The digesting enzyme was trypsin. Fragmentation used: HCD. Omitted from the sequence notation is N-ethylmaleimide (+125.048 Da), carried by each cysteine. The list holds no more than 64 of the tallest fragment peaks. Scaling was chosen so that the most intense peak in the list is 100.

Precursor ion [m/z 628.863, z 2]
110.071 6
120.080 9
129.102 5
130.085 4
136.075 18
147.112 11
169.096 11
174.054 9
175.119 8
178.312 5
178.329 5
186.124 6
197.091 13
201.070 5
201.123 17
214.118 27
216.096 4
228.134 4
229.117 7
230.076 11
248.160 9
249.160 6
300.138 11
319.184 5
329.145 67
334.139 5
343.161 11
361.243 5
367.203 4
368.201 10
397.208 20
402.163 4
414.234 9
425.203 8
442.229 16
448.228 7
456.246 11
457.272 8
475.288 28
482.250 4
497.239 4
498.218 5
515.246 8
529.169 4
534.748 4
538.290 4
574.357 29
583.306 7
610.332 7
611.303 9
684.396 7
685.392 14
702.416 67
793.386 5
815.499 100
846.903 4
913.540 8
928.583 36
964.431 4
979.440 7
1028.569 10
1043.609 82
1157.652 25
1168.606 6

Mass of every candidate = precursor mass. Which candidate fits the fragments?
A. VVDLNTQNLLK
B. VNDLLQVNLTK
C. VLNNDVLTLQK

B, namely VNDLLQVNLTK.

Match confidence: confident
Assignments:
815.499: y7
1043.609: y9
329.145: b3
702.416: y6
928.583: y8
574.357: y5
475.288: y4
214.118: b2
1157.652: y10
201.123: internal DL-CO
442.229: b4
685.392: y6-NH3
197.091: b2-NH3
147.112: y1
230.076: internal ND
456.246: internal NDLL
343.161: internal NDL
248.160: y2
414.234: a4
457.272: y4-H2O
425.203: b4-NH3
684.396: y6-H2O
229.117: internal DL
186.124: a2
129.102: y1-H2O
361.243: y3
130.085: y1-NH3
228.134: internal QV
538.290: b5-NH3